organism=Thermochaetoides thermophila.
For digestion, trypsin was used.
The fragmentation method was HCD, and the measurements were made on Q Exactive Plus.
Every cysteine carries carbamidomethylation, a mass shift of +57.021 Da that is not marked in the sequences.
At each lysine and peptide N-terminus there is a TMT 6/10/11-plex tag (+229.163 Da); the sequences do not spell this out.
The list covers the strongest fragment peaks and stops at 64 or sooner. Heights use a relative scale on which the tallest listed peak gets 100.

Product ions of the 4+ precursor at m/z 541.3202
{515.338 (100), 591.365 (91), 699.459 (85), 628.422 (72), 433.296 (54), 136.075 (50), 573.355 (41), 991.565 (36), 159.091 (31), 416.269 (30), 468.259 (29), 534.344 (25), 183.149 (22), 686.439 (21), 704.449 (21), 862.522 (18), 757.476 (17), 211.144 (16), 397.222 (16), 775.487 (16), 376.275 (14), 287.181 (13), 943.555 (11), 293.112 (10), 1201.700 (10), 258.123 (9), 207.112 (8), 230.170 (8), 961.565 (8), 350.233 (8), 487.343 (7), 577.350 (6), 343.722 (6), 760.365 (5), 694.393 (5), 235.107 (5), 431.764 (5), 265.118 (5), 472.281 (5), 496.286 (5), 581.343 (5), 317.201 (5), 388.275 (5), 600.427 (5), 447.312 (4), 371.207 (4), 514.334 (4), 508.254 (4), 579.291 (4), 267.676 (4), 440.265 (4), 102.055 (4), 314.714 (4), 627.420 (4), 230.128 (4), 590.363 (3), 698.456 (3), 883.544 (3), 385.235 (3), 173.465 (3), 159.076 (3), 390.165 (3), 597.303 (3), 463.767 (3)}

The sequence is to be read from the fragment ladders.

Precursor m/z 541.3202 at 4+ works out to 2161.252 Da neutral mass.

y series from the C-terminal end, starting value H2O + H+ (19.018):
y1 376.275: +357.257 = K(+229.16)
y2 433.296: +57.021 = G
y3 534.344: +101.048 = T
y4 591.365: +57.021 = G
y5 704.449: +113.084 = L/I
y6 775.487: +71.038 = A
y7 961.565: +186.078 = W
What is left from the last y ion to MH+: 1200.69 = an unresolved gap

b series, N-terminal end first, starting from the mass of a proton (1.007):
b1 317.201: +316.194 = S with the terminal +229.16
b2 416.269: +99.068 = V
b3 515.338: +99.069 = V
b4 628.422: +113.084 = L/I
b5 699.459: +71.037 = A
b6 862.522: +163.063 = Y
b7 991.565: +129.043 = E
b9 1201.700: +210.135 = perhaps L/I + P (order unknown)

So far the sequence reads SVVLAYE<gap 210.135>WALGTGK, with masses in place of the unread parts. Any L could be I.

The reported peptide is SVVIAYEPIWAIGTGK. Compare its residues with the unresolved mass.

Gap 210.135 -> PI (210.137)
Its calculated mass is 2161.255 Da, and the precursor gives 2161.252.

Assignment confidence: 0.99
Identified fragments:
immonium E	102.055
immonium Y	136.075
internal-GT	159.076
immonium W	159.091
internal-PI-CO	183.149
internal-AY-CO	207.112
internal-PI	211.144
internal-WA-CO	230.128
whole tag	230.170
internal-AY	235.107
internal-WA	258.123
internal-YE-CO	265.118
y3++	267.676
y4-H2O++	287.181
internal-YE	293.112
b1	317.201
y5-H2O++	343.722
internal-IWA	371.207
y1	376.275
a2	388.275
internal-YEP	390.165
internal-PIW	397.222
b2	416.269
y2	433.296
internal-PIWA	468.259
y7-H2O++	472.281
a3	487.343
b3	515.338
y3	534.344
y4-H2O	573.355
y9-H2O++	577.350
internal-PIWAI	581.343
y4	591.365
a4	600.427
b4	628.422
y5-H2O	686.439
b5	699.459
y5	704.449
y6-H2O	757.476
y6	775.487
b6	862.522
y7-H2O	943.555
y7	961.565
b7	991.565
b9	1201.700